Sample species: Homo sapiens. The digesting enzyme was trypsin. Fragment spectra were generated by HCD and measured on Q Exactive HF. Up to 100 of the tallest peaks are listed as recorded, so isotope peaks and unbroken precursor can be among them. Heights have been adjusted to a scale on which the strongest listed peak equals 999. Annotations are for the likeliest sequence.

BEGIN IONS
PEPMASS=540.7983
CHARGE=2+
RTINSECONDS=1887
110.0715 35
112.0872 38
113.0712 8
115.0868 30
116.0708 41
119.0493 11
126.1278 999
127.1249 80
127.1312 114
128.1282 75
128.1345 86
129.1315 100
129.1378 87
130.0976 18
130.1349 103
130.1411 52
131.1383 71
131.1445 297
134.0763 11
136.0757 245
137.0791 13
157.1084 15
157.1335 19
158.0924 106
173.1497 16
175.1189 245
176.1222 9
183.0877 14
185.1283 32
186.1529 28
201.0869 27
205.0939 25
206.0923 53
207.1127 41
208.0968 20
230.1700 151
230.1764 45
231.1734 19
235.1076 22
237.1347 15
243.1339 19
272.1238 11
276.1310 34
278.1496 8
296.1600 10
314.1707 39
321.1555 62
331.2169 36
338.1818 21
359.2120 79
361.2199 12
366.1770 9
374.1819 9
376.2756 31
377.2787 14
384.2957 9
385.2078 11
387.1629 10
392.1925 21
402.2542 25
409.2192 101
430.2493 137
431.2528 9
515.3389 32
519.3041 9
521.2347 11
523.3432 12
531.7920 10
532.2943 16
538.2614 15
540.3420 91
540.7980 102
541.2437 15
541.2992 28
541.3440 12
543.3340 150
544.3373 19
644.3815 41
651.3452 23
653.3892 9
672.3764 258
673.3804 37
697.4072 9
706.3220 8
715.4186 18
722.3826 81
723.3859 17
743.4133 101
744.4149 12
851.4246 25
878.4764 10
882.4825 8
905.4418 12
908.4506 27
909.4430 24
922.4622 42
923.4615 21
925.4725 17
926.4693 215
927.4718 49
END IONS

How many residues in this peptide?
7 amino acid residues.

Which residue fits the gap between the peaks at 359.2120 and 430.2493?
The difference is 71.0373, which corresponds to alanine (A), residue mass 71.0371.

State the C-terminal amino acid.
Arginine (R).

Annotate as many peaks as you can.
imm R-NH3 (112.0872), tag reporter (126.1278), tag reporter (127.1249), tag reporter (127.1312), tag reporter (128.1282), tag reporter (128.1345), tag reporter (129.1315), tag reporter (129.1378), tag reporter (130.1349), tag reporter (130.1411), tag reporter (131.1383), tag reporter (131.1445), imm Y (136.0757), imm Y 13C (137.0791), y1-H2O (157.1084), int AL-CO (157.1335), y1-NH3 (158.0924), y1 (175.1189), y1 13C (176.1222), int AL (185.1283), int EA (201.0869), int AY-CO (207.1127), intact tag (230.1700), intact tag 13C (231.1734), int AY (235.1076), int LE (243.1339), int ALE-H2O (296.1600), int ALE (314.1707), y2-NH3 (321.1555), a1 (331.2169), y2 (338.1818), b1 (359.2120), int ALEA (385.2078), y3-NH3 (392.1925), a2 (402.2542), y3 (409.2192), b2 (430.2493), b2 13C (431.2528), a3 (515.3389), y4-NH3 (521.2347), precursor-H2O^2 (531.7920), y4 (538.2614), precursor^2 (540.7980), precursor^2 13C (541.2992), b3 (543.3340), b3 13C (544.3373), a4 (644.3815), y5 (651.3452), b4 (672.3764), b4 13C (673.3804), a5 (715.4186), y6 (722.3826), y6 13C (723.3859), b5 (743.4133), b5 13C (744.4149)

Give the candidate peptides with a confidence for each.
[+229.1629]-EALEAYR (almost certain)